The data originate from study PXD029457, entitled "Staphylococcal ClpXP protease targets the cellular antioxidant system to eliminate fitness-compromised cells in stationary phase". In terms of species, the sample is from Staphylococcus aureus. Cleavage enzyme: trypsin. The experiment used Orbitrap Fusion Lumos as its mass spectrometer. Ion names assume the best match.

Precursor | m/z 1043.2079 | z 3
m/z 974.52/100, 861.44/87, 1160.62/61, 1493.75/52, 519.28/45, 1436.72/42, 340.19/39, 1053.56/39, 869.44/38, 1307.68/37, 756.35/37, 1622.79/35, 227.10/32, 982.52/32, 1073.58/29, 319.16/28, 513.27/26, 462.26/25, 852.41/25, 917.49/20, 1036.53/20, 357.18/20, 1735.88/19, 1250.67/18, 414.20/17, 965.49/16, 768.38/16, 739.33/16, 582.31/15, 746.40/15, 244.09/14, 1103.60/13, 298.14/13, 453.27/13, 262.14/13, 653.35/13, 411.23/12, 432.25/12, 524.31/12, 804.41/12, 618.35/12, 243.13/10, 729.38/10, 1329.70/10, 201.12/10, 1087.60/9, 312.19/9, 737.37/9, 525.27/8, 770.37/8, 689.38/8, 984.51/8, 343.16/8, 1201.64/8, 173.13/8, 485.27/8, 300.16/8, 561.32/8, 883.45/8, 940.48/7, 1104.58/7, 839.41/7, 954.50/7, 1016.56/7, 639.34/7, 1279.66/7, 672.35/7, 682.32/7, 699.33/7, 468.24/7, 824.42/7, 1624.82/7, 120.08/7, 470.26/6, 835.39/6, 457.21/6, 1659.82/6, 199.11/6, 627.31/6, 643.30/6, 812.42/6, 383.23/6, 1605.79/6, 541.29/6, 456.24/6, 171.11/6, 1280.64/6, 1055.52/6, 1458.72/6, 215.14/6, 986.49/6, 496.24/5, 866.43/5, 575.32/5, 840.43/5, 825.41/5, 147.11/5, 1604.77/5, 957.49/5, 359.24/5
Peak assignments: imm F at 120.08; y1 at 147.11; b2 at 171.11; int SI-28 at 173.13; int PE-28 at 199.11; int SI at 201.12; int EI-28 at 215.14; int PE at 227.10; int EI at 243.13; int EN at 244.09; int APE at 298.14; b3 at 300.16; y2 at 319.16; int PEI at 340.19; int VEN at 343.16; int NEI at 357.18; int IAPE at 411.23; b4 at 414.20; y3 at 432.25; int PEII at 453.27; int VNEI at 456.24; int ENVN at 457.21; int NEII at 470.26; a5 at 485.27; b5-17 at 496.24; b5 at 513.27; y4 at 519.28; y5 at 618.35; b6 at 627.31; int PEIIEG at 639.34; y6-17 at 729.38; b7-17 at 739.33; y6 at 746.40; b7 at 756.35; b8-17 at 852.41; y7 at 861.44; b8 at 869.44; y8-17 at 957.49; b9-17 at 965.49; y8 at 974.52; b9 at 982.52; b10-17 at 1036.53; b10 at 1053.56; y9 at 1073.58; y10 at 1160.62; b12 at 1279.66; y11 at 1307.68; y12 at 1436.72; y13 at 1493.75; y14-18 at 1604.77; y14-18+i at 1605.79; y14 at 1622.79; y15 at 1735.88
Candidate: AVENVNEIIAPEIIEGEFSVLDQVSID(cam)K 0.75